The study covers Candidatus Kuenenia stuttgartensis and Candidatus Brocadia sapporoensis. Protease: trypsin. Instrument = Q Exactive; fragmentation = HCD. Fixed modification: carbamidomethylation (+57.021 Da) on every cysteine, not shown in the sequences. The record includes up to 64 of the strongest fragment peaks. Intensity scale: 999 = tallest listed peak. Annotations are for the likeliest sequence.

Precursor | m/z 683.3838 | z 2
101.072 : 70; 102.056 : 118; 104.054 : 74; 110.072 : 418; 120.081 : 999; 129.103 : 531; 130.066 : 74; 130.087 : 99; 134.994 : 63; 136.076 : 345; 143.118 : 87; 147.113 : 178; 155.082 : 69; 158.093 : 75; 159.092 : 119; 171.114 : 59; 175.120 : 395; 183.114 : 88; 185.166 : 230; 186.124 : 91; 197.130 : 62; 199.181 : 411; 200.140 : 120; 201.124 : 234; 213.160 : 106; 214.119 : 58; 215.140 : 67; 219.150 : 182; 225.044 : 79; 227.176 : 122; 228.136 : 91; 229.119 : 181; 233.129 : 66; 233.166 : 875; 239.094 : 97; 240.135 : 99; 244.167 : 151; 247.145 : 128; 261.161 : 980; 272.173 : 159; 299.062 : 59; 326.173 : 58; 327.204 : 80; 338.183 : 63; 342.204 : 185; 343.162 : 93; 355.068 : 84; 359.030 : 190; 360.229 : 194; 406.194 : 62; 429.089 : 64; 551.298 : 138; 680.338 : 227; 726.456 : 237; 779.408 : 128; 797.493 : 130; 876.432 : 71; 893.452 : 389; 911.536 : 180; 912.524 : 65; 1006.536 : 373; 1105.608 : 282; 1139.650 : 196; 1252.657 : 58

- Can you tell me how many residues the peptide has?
  Residues: 11.

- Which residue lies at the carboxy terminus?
  R, arginine.

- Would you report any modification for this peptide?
  The answer is no.

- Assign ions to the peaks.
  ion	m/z
imm E	102.056
imm F	120.081
imm Y	136.076
y1-NH3	158.093
y1	175.120
int. VI-CO	185.166
int. NV-CO	186.124
int. IN-CO	200.140
int. VE-CO	201.124
int. VI	213.160
int. NV	214.119
int. FV-CO	219.150
int. IN	228.136
int. VE	229.119
a2	233.166
int. FV	247.145
b2	261.161
int. VIN	327.204
y2	338.183
int. NVE	343.162
b3	360.229
y4	551.298
y5	680.338
y6	779.408
y7-NH3	876.432
y7	893.452
y8	1006.536
y9	1105.608

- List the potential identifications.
  IFVINVENVYR
Match confidence: 99%
Alternative assignments: none